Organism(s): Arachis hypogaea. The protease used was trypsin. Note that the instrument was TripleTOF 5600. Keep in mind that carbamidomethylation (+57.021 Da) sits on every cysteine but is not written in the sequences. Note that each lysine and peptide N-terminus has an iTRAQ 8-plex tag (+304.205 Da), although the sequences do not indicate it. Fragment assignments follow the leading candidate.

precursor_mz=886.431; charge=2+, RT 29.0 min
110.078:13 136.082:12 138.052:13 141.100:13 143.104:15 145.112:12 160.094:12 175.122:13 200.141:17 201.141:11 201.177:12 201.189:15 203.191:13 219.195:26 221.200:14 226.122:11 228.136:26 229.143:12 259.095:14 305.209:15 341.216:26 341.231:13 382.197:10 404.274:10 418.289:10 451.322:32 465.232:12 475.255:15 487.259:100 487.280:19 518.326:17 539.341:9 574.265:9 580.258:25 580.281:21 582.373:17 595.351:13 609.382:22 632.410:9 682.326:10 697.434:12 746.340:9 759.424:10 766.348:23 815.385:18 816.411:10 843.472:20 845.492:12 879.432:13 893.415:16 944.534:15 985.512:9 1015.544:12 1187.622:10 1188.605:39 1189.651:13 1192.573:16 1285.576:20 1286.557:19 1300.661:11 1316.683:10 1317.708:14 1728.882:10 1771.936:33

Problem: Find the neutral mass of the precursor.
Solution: It is 1770.847 Da, since (m/z − 1.00728) × 2 gives that value.

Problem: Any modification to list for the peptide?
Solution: Negative.

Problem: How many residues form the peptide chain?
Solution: 12 residues long.

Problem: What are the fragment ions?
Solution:
mz,ion
175.122,y1 +R
487.259,y4 +PQS
746.340,y7 +GSD
893.415,y8 +F
1192.573,y10 +WI
580.281,b2 +CD
766.348,b3 +W
879.432,b4 +I
1285.576,b8

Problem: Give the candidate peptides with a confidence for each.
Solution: CDWIFGSDPQSR, probability 99%

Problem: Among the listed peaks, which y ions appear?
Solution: y1, y4, y7, y8 and y10.

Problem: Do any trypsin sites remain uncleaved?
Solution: No missed sites.

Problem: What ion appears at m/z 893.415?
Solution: mz=893.415; ion=y8; description=the last 8 residues (FGSDPQSR), charge 1+

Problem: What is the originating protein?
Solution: Peptidase A1 domain-containing protein (Ahy_B06g083475, A0A444YPT7), residues 157 to 168 (not unique: other genes encoding it, 1).